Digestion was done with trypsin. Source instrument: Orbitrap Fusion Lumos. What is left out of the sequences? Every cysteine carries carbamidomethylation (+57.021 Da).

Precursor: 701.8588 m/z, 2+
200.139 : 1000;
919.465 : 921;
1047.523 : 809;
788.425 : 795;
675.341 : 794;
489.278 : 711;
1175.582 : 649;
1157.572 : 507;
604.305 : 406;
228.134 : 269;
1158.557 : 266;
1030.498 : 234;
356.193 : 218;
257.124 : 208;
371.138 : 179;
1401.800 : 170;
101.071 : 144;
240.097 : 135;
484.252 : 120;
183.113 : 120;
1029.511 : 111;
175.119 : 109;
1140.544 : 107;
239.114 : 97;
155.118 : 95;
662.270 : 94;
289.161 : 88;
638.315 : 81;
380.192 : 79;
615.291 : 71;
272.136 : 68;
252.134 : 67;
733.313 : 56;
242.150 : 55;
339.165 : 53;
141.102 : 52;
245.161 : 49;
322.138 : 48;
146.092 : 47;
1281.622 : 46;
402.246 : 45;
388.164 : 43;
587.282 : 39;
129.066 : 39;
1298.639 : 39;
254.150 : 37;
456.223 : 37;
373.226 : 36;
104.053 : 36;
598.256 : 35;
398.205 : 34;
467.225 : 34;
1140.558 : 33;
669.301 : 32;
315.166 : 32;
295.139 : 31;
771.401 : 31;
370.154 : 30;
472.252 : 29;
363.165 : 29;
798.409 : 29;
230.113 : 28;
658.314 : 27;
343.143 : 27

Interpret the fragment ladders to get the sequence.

The neutral mass is 1401.703 Da for the 2+ precursor at m/z 701.8588.

y series read C-terminus first; origin at water plus a proton (19.018):
y1 175.119: +156.101 = R
y2 289.161: +114.042 = N
y3 402.246: +113.085 = L/I
y4 489.278: +87.032 = S
y5 604.305: +115.027 = D
y6 675.341: +71.036 = A
y7 788.425: +113.084 = L/I
y8 919.465: +131.040 = M
y9 1047.523: +128.058 = Q
y10 1175.582: +128.059 = Q
Taking the last y ion from MH+ leaves 227.13 = a gap that could be A + R, or L/I + N, or Q + V

b-ion series, N-terminus onward, starting at 1.007 (a proton):
b2 228.134: +227.127 = a gap that could be A + R, or L/I + N, or Q + V
b3 356.193: +128.059 = Q
b4 484.252: +128.059 = Q
b5 615.291: +131.039 = M

The steps fix [gap 227.127]QQMLADSLNR, where a mass stands for residues that they leave open. L is written for L/I.

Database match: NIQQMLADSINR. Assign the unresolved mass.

NI accounts for the 227.127 gap (calc. 227.127).
Calculated mass 1401.703 Da; observed 1401.703 Da.

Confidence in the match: secure
Matched peaks:
m/z 101.071: immonium Q
m/z 104.053: immonium M
m/z 175.119: y1
m/z 200.139: a2
m/z 228.134: b2
m/z 242.150: int. IQ
m/z 257.124: int. QQ
m/z 272.136: y2-NH3
m/z 289.161: y2
m/z 315.166: int. SIN
m/z 339.165: b3-NH3
m/z 356.193: b3
m/z 388.164: int. QQM
m/z 402.246: y3
m/z 467.225: b4-NH3
m/z 472.252: y4-NH3
m/z 484.252: b4
m/z 489.278: y4
m/z 587.282: y5-NH3
m/z 604.305: y5
m/z 615.291: b5
m/z 658.314: y6-NH3
m/z 675.341: y6
m/z 771.401: y7-NH3
m/z 788.425: y7
m/z 919.465: y8
m/z 1029.511: y9-H2O
m/z 1030.498: y9-NH3
m/z 1047.523: y9
m/z 1157.572: y10-H2O
m/z 1158.557: y10-NH3
m/z 1175.582: y10